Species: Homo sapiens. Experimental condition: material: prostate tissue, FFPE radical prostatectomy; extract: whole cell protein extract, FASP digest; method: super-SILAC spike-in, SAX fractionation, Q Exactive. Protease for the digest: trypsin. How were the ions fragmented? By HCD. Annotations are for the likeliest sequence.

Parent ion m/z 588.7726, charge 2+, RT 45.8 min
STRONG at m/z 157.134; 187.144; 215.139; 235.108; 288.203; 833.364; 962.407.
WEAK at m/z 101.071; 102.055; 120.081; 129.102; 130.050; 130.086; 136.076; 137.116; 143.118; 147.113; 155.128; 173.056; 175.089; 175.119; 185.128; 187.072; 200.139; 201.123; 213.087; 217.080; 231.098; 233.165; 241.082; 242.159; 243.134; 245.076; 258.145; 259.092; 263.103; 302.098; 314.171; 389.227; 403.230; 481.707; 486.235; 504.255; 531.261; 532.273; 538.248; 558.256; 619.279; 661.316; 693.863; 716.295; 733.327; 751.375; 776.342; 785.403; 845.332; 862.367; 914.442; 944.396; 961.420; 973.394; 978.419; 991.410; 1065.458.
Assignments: 102.055 = immonium E, 173.056 = internal GD, 175.119 = y1, 187.072 = internal Q(+0.98)G, 187.144 = a2, 215.139 = b2, 217.080 = internal DE-CO, 231.098 = internal EE-CO, 241.082 = internal EE-H2O, 243.134 = internal IQ(+0.98), 245.076 = internal DE, 259.092 = internal EE, 288.203 = y2, 302.098 = internal Q(+0.98)GD, 403.230 = y3, 481.707 = y8(2+), 532.273 = y4, 538.248 = y9(2+), 661.316 = y5, 776.342 = y6, 833.364 = y7, 944.396 = y8-H2O, 962.407 = y8
Interpretation: TIQ(+0.98)GDEEDLR
Probability: 99%
Theoretical neutral mass: 1175.5306 Da
Error: +0.0 ppm
Source protein: Alpha-soluble NSF attachment protein (NAPA, P54920)
Measured neutral mass: 1175.531 Da
Order not shown by the fragments: none